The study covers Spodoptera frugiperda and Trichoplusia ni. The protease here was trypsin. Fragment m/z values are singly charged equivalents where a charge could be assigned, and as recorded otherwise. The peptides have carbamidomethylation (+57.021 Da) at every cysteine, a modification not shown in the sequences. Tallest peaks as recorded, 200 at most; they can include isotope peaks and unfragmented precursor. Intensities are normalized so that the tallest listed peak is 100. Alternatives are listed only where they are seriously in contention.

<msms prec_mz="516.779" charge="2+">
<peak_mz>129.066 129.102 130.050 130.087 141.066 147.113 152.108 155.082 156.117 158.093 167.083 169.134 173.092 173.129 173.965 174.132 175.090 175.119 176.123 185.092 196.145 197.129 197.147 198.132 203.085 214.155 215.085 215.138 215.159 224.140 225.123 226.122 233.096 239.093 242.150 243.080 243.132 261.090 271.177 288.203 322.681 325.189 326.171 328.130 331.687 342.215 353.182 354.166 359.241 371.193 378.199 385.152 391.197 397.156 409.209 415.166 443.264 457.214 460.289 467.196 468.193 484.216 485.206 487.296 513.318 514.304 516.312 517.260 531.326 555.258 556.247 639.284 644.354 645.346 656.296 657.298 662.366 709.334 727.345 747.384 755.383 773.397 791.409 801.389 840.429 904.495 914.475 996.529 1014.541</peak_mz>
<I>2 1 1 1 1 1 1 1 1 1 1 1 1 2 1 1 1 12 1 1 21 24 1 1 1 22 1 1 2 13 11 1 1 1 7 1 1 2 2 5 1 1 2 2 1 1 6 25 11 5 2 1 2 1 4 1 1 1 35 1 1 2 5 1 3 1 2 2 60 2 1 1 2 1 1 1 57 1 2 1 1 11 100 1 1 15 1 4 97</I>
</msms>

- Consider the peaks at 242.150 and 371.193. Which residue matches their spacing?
  The two peaks differ by 129.043; this matches glutamate (E), residue mass 129.043.

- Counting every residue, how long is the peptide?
  Residue count: 9.

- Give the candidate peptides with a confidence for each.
  QLEMATALR
How sure: very high, 99%

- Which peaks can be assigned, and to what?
  155.08 → int(AT-18)
158.09 → y1-17
173.09 → int(AT)
175.09 → int(MA-28)
175.12 → y1
176.12 → y1 M+1
203.09 → int(MA)
214.16 → a2
215.14 → int(LE-28)
215.16 → a2 M+1
224.14 → b2-18
225.12 → b2-17
233.10 → int(EM-28)
242.15 → b2
243.08 → int(EM-18)
243.13 → int(LE)
261.09 → int(EM)
271.18 → y2-17
288.20 → y2
322.68 → y6-18^2
331.69 → y6^2
342.22 → y3-17
353.18 → b3-18
354.17 → b3-17
359.24 → y3
371.19 → b3
443.26 → y4-17
460.29 → y4
485.21 → b4-17
513.32 → y5-18
514.30 → y5-17
531.33 → y5
555.26 → b5-18
556.25 → b5-17
644.35 → y6-18
645.35 → y6-17
657.30 → b6-17
662.37 → y6
727.35 → b7-18
773.40 → y7-18
791.41 → y7
840.43 → b8-18
904.50 → y8

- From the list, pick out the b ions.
  b2 and b3.

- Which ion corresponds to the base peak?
  The signal at m/z 791.409 is annotated y7: the last 7 residues (EMATALR), charge 1+.

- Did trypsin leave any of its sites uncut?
  None were missed.

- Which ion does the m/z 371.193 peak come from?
  That peak, m/z 371.193, is b3: the first 3 residues (QLE), charge 1+.